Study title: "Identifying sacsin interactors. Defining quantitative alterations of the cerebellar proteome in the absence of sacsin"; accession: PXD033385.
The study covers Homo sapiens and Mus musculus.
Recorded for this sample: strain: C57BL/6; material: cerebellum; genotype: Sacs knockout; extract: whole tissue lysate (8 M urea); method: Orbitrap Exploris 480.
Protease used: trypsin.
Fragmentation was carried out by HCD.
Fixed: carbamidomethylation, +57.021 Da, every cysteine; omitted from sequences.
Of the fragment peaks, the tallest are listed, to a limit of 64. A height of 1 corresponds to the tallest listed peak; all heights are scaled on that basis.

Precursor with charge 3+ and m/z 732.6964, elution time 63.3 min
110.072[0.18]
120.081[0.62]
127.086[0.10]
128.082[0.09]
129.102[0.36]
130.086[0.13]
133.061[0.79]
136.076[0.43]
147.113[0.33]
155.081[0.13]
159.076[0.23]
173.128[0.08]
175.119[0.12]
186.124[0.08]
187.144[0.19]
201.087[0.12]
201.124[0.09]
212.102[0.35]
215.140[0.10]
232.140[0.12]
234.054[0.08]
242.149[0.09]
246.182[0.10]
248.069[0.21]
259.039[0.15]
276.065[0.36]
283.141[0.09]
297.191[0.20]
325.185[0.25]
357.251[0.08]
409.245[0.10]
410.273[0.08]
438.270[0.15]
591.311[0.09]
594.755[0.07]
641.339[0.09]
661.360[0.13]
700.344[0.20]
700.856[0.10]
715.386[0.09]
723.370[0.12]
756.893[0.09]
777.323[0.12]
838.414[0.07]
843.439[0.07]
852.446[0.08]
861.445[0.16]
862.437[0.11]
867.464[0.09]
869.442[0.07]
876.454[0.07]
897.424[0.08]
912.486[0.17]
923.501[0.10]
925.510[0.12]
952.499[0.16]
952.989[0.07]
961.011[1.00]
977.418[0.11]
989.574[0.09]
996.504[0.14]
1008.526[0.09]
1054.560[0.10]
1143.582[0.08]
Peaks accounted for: [(147.113, "y1 +K"), (246.182, "y2 +V"), (409.245, "y3 +Y"), (925.510, "y7"), (1054.560, "y8 +E"), (912.486, "y15^2+"), (961.011, "y16^2+ +P"), (276.065, "b2 +DC"), (129.102, "y1-H2O"), (130.086, "y1-NH3"), (952.499, "y16-NH3^2+"), (248.069, "a2"), (120.081, "imm. F"), (136.076, "imm. Y")]
What it could be:
#1 DCPSGRLNLEEFQQLYVK	90%
Modifications: only the fixed ones | Formula: C96H150N26O31S | Intensity explained: 39% | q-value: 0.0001 | Neutral mass: 2195.067 Da | Order taken from the database: D1-C2, S4-E10, F12-L15